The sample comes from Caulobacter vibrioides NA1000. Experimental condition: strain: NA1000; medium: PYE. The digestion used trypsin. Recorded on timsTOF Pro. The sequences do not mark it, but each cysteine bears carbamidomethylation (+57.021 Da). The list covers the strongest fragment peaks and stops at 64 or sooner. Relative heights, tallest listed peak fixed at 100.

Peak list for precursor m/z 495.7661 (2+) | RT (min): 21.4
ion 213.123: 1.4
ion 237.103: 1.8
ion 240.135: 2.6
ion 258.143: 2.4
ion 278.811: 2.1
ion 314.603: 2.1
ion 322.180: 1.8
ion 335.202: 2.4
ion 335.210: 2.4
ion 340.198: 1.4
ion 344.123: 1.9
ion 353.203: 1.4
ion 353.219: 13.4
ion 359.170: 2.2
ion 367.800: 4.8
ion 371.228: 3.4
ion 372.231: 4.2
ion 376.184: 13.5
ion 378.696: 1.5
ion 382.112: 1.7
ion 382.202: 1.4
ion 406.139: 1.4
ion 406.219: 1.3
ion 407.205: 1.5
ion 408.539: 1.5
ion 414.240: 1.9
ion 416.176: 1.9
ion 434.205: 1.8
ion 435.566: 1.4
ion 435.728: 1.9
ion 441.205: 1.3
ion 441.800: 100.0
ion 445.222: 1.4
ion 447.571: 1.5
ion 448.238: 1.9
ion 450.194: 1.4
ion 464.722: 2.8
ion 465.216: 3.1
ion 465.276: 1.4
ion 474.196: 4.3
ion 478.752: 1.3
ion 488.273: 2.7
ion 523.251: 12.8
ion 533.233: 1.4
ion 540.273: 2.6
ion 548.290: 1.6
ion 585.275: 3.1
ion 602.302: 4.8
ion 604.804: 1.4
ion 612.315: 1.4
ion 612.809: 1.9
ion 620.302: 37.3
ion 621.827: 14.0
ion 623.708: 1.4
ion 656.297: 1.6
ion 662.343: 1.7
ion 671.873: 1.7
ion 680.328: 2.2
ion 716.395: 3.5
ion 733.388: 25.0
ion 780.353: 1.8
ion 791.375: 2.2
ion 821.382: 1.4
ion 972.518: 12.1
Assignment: EKLPFGGDK
Conf.: very high
Modifications: none
Formula: C45H71N11O14
Error: -0.6 ppm
Bonds covered: 4 of 8
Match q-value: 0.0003
Protein match: DUF1353 domain-containing protein (CCNA_00218, A0A0H3C324)
Organism: Caulobacter vibrioides
Peak identities: 376.184 y4, 523.251 y5, 620.302 y6, 733.388 y7, 258.143 b2, 371.228 b3, 240.135 b2-H2O, 353.219 b3-H2O, 359.170 int. PFGG, 474.196 int. PFGGD